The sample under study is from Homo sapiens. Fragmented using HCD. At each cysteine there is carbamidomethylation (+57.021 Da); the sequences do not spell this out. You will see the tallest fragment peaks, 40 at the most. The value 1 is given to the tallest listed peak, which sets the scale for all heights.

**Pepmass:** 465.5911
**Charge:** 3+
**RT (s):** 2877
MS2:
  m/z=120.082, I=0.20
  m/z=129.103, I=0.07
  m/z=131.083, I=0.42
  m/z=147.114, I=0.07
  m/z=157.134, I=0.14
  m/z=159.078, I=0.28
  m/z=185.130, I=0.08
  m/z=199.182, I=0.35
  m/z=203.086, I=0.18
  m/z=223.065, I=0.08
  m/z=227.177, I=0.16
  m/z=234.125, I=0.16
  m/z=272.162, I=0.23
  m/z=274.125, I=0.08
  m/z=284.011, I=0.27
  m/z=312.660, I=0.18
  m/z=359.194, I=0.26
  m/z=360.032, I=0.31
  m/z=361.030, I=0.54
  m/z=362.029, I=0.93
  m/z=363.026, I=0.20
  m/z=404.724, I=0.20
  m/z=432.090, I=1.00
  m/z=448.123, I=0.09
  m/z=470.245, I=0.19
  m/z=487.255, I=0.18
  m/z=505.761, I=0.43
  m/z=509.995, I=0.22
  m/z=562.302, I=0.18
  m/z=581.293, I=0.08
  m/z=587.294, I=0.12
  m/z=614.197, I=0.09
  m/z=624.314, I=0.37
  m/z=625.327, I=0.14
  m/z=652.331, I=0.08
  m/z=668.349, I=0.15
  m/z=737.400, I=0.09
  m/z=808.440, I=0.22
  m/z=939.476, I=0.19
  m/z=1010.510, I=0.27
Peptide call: SALIAMAIHGAPDK, 0.99
Mods: none | Molecular formula: C61H103N17O18S | Calculated mass: 1393.7388 Da | Precursor error: +9.1 ppm | Bond coverage: 10 of 13 | Taxon: Homo sapiens | Order taken from the database: S1-A2, G10-A11, P12-D13
Peak labels: 129.103 y1-H2O, 131.083 a2, 147.114 y1, 159.078 b2, 272.162 b3, 274.125 internal AMA, 312.660 y6²⁺, 359.194 y3, 404.724 y8²⁺, 470.245 y9²⁺, 487.255 y5, 505.761 y10²⁺, 562.302 y11²⁺, 624.314 y6, 737.400 y7, 808.440 y8, 939.476 y9, 1010.510 y10